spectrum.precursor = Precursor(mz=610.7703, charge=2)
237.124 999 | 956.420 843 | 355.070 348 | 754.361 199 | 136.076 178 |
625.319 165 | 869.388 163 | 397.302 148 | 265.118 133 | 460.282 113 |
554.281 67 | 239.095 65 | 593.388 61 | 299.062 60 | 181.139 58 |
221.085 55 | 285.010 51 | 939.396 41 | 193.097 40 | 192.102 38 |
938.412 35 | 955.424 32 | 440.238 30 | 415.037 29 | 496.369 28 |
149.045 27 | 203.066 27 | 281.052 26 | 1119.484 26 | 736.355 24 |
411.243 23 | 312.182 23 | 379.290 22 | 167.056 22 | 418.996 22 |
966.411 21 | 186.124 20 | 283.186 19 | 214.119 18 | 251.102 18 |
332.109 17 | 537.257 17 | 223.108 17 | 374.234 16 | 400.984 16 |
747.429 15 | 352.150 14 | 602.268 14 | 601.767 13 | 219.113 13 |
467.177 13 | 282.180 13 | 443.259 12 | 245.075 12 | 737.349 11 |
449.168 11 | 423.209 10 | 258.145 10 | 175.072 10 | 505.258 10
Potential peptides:
- TYSDEANQMR(+6) - 99%
Modifications: a heavy SILAC label on R10 | Theoretical neutral mass: 1219.5235 Da | Backbone bonds with an ion: 9 of 9 | Source protein: Rab11 family-interacting protein 5 (RAB11FIP5, Q9BXF6) | Observed mass: 1219.526 Da
Labelled peaks: immonium Y (136.08), internal-SD-CO (175.07), y1 (181.14), internal-SD (203.07), internal-YS-CO (223.11), a2 (237.12), internal-DE (245.08), internal-YS (251.10), b2 (265.12), y2 (312.18), internal-SDE (332.11), b3 (352.15), y3-NH3 (423.21), y3 (440.24), b4-H2O (449.17), b4 (467.18), y4-NH3 (537.26), y4 (554.28), p-H2O^2 (601.77), p-H2O^2 isotope (602.27), y5 (625.32), y6-H2O (736.36), y6 (754.36), y7 (869.39), y8-H2O (938.41), y8-NH3 (939.40), y8 (956.42), y9 (1119.48)

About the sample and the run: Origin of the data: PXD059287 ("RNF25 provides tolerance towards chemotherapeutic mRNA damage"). Origin (species): Homo sapiens. Recorded for this sample: strain: HAP1; material: cells; dose: 5 µM; time: 4 hours; extract: diGly (ubiquitin remnant) peptide enrichment. The protein sample was treated with trypsin for digestion. The instrument was Q Exactive Plus, and the fragmentation method was HCD.